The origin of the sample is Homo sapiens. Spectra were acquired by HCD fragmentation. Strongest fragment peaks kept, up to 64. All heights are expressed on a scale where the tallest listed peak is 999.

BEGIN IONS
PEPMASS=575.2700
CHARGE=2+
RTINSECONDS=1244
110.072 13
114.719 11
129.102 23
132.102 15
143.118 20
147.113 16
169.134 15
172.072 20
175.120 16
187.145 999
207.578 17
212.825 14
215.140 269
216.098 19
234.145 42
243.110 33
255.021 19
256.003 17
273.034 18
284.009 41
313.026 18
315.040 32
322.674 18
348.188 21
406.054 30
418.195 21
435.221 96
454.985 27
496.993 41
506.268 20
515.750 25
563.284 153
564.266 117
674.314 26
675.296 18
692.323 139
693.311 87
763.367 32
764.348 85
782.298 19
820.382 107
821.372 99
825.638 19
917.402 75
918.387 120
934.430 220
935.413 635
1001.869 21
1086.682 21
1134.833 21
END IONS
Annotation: 147.11 = y1, 234.15 = y2, 348.19 = y3, 435.22 = y4, 563.28 = y6, 692.32 = y7, 763.37 = y8, 820.38 = y9, 935.41 = y10, 215.14 = b2, 129.10 = y1-H2O, 418.20 = y4-NH3, 674.31 = y7-H2O, 675.30 = y7-NH3, 917.40 = y10-H2O, 918.39 = y10-NH3, 515.75 = y11-H2O++, 187.15 = a2, 216.10 = int GAS
Assignment: TLN(+0.98)GAEGASNSK
How sure: very likely
Mods: deamidation on N3 | Formula: C45H76N14O21 | Precursor mass error: -4.8 ppm | Bonds covered: 9 of 11 | Source protein: RUN domain-containing protein 3A (RUNDC3A, Q59EK9) | Location: 349-360 | Organism: Homo sapiens | Stretches of unproven order: T1-L2, G7-A8